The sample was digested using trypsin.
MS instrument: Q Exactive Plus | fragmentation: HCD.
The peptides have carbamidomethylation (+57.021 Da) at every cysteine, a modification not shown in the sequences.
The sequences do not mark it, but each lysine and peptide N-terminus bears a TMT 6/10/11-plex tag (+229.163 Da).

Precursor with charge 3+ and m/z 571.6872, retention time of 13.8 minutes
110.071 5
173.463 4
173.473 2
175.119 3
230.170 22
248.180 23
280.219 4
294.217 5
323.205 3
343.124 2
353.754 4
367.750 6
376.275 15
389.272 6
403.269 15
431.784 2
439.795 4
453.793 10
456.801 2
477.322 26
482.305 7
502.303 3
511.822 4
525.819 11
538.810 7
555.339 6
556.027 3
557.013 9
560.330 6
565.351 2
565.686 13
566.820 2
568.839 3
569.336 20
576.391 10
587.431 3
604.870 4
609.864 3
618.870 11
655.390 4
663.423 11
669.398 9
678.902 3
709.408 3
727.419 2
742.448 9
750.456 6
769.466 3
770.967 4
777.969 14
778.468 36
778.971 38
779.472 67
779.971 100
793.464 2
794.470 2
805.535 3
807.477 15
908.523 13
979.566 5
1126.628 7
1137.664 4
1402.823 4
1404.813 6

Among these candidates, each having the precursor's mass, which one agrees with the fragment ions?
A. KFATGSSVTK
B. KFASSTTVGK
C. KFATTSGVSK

Candidate A.

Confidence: confident, 99%
Annotated peaks: 230.170 [tag ion]; 294.217 [b1++]; 367.750 [b2++]; 376.275 [y1+]; 403.269 [b3++]; 453.793 [b4++]; 477.322 [y2+]; 482.305 [b5++]; 525.819 [b6++]; 560.330 [b7-H2O++]; 565.686 [precursor-H2O+++]; 569.336 [b7++]; 576.391 [y3+]; 587.431 [b1+]; 609.864 [b8-H2O++]; 618.870 [b8++]; 663.423 [y4+]; 669.398 [b9++]; 750.456 [y5+]; 805.535 [b3+]; 807.477 [y6+]; 908.523 [y7+]; 979.566 [y8+]; 1126.628 [y9+]; 1137.664 [b7+]